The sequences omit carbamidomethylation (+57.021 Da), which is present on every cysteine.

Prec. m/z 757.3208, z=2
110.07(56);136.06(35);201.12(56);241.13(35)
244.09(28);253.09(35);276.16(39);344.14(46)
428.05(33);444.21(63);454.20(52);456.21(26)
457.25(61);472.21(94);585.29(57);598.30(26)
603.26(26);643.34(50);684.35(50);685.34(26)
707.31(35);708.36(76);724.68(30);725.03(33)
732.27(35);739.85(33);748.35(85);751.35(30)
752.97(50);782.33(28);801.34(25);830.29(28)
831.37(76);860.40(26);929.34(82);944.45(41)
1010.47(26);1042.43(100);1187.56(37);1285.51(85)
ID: DIDGAIVEEES[Phospho]EK (0.99)
Modified residues: phosphorylation on S11
Elemental formula: C59H97N14O30P
Calculated monoisotopic mass: 1512.6233 Da
Precursor error: +2.5 ppm
Matched intensity: 52%
Cleavages seen: 6 of 12
Precursor neutral mass: 1512.627 Da
Residues the ladder does not order: D1-I2, G4-A5, E8-S11, E12-K13
Annotation: y2 276.16, y6 830.29, y7 929.34, y8 1042.43, y11 1285.51, b3 344.14, b5 472.21, b6 585.29, b7 684.35, y5-H3PO4 603.26, y7-H3PO4 831.37, y8-H3PO4 944.45, y11-H3PO4 1187.56, b5-H2O 454.20, a2 201.12, a5 444.21, internal-DGA 244.09

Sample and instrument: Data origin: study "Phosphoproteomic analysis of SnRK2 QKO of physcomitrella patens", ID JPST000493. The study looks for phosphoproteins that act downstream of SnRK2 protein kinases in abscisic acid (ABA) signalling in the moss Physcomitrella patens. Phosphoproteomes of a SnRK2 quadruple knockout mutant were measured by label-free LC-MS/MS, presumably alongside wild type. Phosphopeptide analysis by LC-MS/MS on a TripleTOF 5600; identification with Mascot and label-free quantification with Skyline. Experimental condition: organism: Physcomitrella patens. Enzyme: trypsin. Measurements were performed with TripleTOF 5600 as the instrument.